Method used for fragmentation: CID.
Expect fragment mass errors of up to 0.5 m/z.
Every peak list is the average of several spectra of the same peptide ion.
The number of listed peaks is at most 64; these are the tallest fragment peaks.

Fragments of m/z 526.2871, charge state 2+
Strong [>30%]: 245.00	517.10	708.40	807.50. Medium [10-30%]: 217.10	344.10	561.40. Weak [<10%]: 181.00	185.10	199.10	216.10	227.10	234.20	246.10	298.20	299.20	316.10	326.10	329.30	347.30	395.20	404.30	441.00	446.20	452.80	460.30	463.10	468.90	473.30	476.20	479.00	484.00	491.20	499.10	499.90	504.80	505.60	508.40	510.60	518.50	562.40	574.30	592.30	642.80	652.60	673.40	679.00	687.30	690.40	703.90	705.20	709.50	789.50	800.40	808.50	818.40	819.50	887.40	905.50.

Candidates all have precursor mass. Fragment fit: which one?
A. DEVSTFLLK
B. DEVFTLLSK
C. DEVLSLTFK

DEVFTLLSK, choice B.

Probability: 99%
Interpreted peaks: y2 = 234.20, y3 = 347.30, y4 = 460.30, y5 = 561.40, y6 = 708.40, y7 = 807.50, y7^2+ = 404.30, b2 = 245.00, b3 = 344.10, b4 = 491.20, b5 = 592.30, b6 = 705.20, b7 = 818.40, b8 = 905.50, y6-H2O = 690.40, y7-H2O = 789.50, b3-H2O = 326.10, b6-H2O = 687.30, b7-H2O = 800.40, a3 = 316.10, a2 or y2-NH3 = 217.10, parent-H2O^2+ = 517.10, y5 isotope = 562.40, y6 isotope = 709.50, y7 isotope = 808.50, b7 isotope = 819.50